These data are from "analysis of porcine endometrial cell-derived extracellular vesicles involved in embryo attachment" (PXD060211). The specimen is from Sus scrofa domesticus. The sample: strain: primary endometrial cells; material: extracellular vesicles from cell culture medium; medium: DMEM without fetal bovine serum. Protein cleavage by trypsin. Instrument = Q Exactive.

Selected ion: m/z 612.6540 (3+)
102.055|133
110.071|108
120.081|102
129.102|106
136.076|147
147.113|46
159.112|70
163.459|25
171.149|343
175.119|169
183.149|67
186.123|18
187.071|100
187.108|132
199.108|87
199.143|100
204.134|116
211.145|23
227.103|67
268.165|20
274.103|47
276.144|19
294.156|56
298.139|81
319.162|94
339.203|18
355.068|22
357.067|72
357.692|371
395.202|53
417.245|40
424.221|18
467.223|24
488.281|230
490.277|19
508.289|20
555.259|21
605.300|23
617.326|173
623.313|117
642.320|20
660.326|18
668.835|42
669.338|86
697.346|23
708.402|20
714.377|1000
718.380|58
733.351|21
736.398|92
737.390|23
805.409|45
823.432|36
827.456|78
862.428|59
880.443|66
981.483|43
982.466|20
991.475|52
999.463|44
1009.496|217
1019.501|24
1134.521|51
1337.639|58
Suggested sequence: GVHTLDLSGELPEALER, probability 50%; else GVHTLDLSGEIPEALER, probability 50%
Annotation, taking the likeliest candidate:
immonium E	102.055
immonium H	110.071
a2	129.102
y1	175.119
internal LP-28	183.149
internal GE	187.071
internal PE-28	199.108
internal LP	211.145
internal PE	227.103
internal SGE	274.103
b3-18	276.144
b3	294.156
internal PEA	298.139
y6^2	357.692
b4	395.202
y3	417.245
internal HTLD	467.223
y4	488.281
b5-18	490.277
b5	508.289
b6-18	605.300
y5	617.326
b6	623.313
y6-17	697.346
a7	708.402
y6	714.377
b7-18	718.380
b7	736.398
b8	823.432
y7	827.456
b9	880.443
b10-18	991.475
b10	1009.496